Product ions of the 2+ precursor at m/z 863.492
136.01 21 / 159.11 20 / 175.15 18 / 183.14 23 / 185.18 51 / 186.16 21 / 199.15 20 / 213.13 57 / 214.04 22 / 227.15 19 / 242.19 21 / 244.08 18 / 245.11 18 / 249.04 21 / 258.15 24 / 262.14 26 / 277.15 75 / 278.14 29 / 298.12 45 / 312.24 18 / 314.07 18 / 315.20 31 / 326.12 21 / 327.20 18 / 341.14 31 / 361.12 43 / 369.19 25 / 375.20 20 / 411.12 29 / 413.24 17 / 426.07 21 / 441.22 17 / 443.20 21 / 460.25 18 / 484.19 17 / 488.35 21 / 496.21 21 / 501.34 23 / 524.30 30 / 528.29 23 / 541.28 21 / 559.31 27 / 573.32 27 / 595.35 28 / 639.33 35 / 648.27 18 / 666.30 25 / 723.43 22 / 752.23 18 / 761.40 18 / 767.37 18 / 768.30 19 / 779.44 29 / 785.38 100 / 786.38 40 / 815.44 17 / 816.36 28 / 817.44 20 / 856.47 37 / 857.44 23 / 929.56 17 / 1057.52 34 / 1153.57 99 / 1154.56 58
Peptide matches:
1) VIVNFPSLAPEALLDK - 99%
Backbone bonds with an ion: 9 of 15 | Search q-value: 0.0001 | Source protein: Lytic transglycosylase, catalytic (Tery_2092, Q113J3) | Residues: 316-331 | Organism: Trichodesmium erythraeum | Neutral mass: 1724.969 Da | Stretches of unproven order: V1-I2, N4-F5, P6-L8, P10-E11, D15-K16
Interpreted peaks: 785.38 -> y7; 1153.57 -> y11; 1154.56 -> y11 13C; 213.13 -> b2; 185.18 -> a2; 786.38 -> y7 13C; 856.47 -> y8; 573.32 -> b5; 559.31 -> y5; 262.14 -> y2; 857.44 -> y8 13C; 541.28 -> y5-H2O; 488.35 -> y4; 375.20 -> y3; 767.37 -> y7-H2O; 245.11 -> y2-NH3; 244.08 -> y2-H2O; 312.24 -> b3

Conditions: Sample organism: Trichodesmium erythraeum IMS101. Recorded for this sample: strain: IMS101. The peptides come from proteins digested with trypsin. The peptides were measured on Orbitrap Fusion. Expect fragment mass errors of up to 0.5 m/z.